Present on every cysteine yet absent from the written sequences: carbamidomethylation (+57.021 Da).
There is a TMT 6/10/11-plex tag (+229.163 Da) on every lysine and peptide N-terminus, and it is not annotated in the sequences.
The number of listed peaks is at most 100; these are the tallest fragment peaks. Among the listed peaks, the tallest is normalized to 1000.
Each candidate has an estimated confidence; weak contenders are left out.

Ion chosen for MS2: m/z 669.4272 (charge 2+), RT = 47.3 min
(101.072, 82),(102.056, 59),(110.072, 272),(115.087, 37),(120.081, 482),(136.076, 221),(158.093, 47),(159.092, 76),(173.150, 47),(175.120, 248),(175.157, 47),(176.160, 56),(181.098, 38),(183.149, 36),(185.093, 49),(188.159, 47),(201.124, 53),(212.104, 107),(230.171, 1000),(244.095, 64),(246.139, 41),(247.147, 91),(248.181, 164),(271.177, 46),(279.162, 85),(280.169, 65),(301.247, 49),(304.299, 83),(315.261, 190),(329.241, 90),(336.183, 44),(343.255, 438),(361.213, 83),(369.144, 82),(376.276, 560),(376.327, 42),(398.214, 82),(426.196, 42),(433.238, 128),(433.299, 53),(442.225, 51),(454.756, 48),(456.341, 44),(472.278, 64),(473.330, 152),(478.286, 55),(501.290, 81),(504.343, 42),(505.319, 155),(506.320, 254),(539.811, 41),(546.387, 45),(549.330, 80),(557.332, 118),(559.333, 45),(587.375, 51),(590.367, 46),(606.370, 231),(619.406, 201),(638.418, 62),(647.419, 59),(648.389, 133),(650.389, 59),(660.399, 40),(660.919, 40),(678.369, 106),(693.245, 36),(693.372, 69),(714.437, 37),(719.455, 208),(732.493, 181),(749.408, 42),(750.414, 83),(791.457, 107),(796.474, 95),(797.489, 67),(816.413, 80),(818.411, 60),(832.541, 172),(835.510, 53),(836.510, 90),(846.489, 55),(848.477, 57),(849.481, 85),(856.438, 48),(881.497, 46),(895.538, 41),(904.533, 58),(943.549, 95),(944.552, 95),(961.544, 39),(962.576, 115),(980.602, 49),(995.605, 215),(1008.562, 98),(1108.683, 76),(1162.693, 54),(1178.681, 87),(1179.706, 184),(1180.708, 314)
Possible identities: {"LYLLTEK": 0.99}
Modifications: only the fixed ones; Elemental formula: C58[13C]8H110N10[15N]2O16; Calculated monoisotopic mass: 1336.8372 Da; Intensity explained: 38%; Backbone bonds with an ion: 6 of 6; Source protein: Thiopurine S-methyltransferase (Tpmt, Q9Z0T0); Residues: 234-240; Species: Rattus norvegicus; Precursor neutral mass: 1336.840 Da
Peak assignments: y1 (376.276) | y2 (505.319) | y3 (606.370) | y4 (719.455) | y5 (832.541) | y6 (995.605) | b1 (343.255) | b2 (506.320) | b3 (619.406) | b4 (732.493) | b6 (962.576) | a1 (315.261) | p-NH3^2+ (660.919) | immonium E (102.056) | immonium Y (136.076) | tag ion (230.171)

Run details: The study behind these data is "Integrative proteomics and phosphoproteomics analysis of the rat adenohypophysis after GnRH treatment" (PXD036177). Sample: Rattus norvegicus. Sample details: material: adenohypophysis; multiplexed conditions: negative control and GnRH (gonadorelin) treated. Protease: trypsin. Fragmentation by HCD; spectra measured on Q Exactive HF.